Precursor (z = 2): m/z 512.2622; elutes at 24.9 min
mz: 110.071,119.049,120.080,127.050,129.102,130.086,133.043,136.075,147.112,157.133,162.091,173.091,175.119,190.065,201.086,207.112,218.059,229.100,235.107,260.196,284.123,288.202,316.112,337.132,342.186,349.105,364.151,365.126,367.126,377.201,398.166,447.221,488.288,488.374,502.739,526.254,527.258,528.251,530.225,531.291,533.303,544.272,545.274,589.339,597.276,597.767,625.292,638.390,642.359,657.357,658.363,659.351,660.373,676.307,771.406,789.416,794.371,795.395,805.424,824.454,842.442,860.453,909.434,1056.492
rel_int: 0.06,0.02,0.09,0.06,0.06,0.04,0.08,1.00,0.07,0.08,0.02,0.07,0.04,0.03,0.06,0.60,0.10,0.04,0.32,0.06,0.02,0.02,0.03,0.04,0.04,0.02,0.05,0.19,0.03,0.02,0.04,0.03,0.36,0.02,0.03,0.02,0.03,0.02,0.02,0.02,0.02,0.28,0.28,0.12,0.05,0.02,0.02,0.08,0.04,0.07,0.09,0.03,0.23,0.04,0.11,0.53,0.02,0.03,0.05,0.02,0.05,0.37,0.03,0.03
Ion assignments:
m/z 147.112: y1 +K
m/z 260.196: y2 +L
m/z 488.288: y4 +PM
m/z 589.339: y5 +T
m/z 660.373: y6 +A
m/z 789.416: y7 +E
m/z 860.453: y8 +A
m/z 235.107: b2 +YA
m/z 364.151: b3 +E
m/z 129.102: y1-H2O
m/z 130.086: y1-NH3
m/z 642.359: y6-H2O
m/z 771.406: y7-H2O
m/z 842.442: y8-H2O
m/z 207.112: a2
m/z 173.091: AT internal
m/z 201.086: AE internal
m/z 229.100: PM internal
m/z 342.186: PML internal
m/z 136.075: Imm-Y
Proposed sequence: YAEATPMLK, 0.99
Modifications: none
Calculated mass: 1022.5107 Da
Matched intensity: 65%
Cleavages seen: 7 of 8
Neutral mass: 1022.510 Da

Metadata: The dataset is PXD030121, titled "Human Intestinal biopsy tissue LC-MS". The sample material stems from Homo sapiens. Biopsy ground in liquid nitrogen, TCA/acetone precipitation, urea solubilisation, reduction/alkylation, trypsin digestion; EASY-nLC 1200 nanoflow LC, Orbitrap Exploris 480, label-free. Proteins were digested with trypsin. Which instrument and fragmentation? Orbitrap Exploris 480 and HCD.